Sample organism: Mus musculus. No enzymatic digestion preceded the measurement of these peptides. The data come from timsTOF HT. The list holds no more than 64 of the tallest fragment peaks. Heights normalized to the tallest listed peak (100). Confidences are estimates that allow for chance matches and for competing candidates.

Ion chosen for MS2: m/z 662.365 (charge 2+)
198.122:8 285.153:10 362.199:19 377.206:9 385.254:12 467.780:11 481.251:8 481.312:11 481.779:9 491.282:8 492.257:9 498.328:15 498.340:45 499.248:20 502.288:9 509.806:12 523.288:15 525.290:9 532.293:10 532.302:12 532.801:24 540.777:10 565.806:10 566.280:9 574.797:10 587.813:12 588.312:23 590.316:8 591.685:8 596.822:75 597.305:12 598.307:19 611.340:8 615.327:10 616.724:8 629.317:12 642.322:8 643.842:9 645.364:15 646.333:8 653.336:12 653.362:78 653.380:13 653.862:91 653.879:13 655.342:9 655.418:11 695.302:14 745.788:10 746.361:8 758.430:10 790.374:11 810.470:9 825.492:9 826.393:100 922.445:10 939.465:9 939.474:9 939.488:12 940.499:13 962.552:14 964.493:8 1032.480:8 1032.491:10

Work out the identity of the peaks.
y3+ +TEL = 362.20 | y4+ +H = 499.25 | y7+ +PTE = 826.39 | y8+ +L = 939.47 | b3+ +KKQ = 385.25 | b4+ +L = 498.34 | b7+ +PTE = 825.49 | b8+ +H = 962.55 | b8++ = 481.78 | b9++ +T = 532.30 | b10++ +E = 596.82 | b4-NH3+ = 481.31 | b9-H2O++ = 523.29 | b10-H2O++ = 587.81 | b10-NH3++ = 588.31 | p-H2O++ = 653.36 | p-NH3++ = 653.86 | int(PTEHTE) = 695.30

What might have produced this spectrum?
1. KKQLPTEHTEL - 98%

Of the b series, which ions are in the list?
b3, b4, b7, b8, b9 and b10.

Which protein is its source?
Carboxylesterase 1E (Ces1e, Q64176), residues 552 to 562.